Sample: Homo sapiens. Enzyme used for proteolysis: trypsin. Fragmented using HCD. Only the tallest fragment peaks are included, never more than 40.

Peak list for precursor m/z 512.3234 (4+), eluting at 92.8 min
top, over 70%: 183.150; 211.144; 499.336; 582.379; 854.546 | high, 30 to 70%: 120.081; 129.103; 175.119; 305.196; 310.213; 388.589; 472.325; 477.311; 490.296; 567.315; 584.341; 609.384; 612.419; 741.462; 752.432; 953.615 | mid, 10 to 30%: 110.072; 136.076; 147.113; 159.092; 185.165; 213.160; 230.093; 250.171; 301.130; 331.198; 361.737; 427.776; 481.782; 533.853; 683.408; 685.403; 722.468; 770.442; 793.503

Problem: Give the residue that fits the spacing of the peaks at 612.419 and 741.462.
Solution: The difference is 129.043, which corresponds to glutamate (E), residue mass 129.043.

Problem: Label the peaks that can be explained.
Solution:
175.119	y1 +R
499.336	y4 +PVK
250.171	y4^2
612.419	y5 +L
741.462	y6 +E
854.546	y7 +L
427.776	y7^2
953.615	y8 +V
477.311	y8^2
533.853	y9^2 +L
582.379	y10^2 +P
388.589	y10^3
584.341	b5
683.408	b6 +V
770.442	b7 +S
567.315	b5-17
752.432	b7-18
481.782	b9-18^2
183.150	internal LP-28
185.165	internal LV-28
211.144	internal LP
213.160	internal LV
310.213	internal PLV

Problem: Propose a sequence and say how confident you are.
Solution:
1. KILDNVSLPLVLELPVKR | near certain